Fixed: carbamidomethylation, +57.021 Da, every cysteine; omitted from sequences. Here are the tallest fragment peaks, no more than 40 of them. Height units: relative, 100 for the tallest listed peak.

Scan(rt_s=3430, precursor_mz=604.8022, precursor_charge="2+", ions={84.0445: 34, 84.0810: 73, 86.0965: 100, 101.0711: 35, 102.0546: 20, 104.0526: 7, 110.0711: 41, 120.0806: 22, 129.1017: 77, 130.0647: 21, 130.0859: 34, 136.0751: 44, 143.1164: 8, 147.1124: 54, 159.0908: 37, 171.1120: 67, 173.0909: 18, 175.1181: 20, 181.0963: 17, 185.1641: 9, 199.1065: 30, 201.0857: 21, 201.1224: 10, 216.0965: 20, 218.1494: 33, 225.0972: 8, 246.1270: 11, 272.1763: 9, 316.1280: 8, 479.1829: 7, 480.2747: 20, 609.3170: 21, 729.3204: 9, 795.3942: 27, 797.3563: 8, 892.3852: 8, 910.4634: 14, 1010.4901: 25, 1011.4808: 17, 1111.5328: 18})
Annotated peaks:
147.1124,y(1) +K
218.1494,y(2) +A
480.2747,y(4) +YV
609.3170,y(5) +E
795.3942,y(6) +W
1010.4901,y(8) +SQ
1111.5328,y(9) +T
199.1065,b(2) +PT
729.3204,b(6)
892.3852,b(7) +Y
129.1017,y(1)-H2O
130.0859,y(1)-NH3
201.1224,y(2)-NH3
181.0963,b(2)-H2O
171.1120,a(2)
216.0965,int SQ
316.1280,int WE
84.0445,Imm-E-H2O
84.0810,Imm-K-NH3
101.0711,Imm-Q
102.0546,Imm-E
136.0751,Imm-Y
159.0908,Imm-W
Proposed peptide: PTSQWEYVAK
Estimated probability: 99%
PTMs: none
Molecular formula: C56H81N13O17
Cleavages seen: 8 of 9
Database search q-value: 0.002
Order not fixed by the main ion series: S3-Q4

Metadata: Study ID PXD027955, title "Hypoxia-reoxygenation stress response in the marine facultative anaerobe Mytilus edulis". Species sampled: Mytilus edulis. Recorded for this sample: material: digestive gland mitochondria; extract: phosphoprotein enrichment; treatment: normoxic control. Enzymatic digestion was performed using trypsin. MS used: Q Exactive.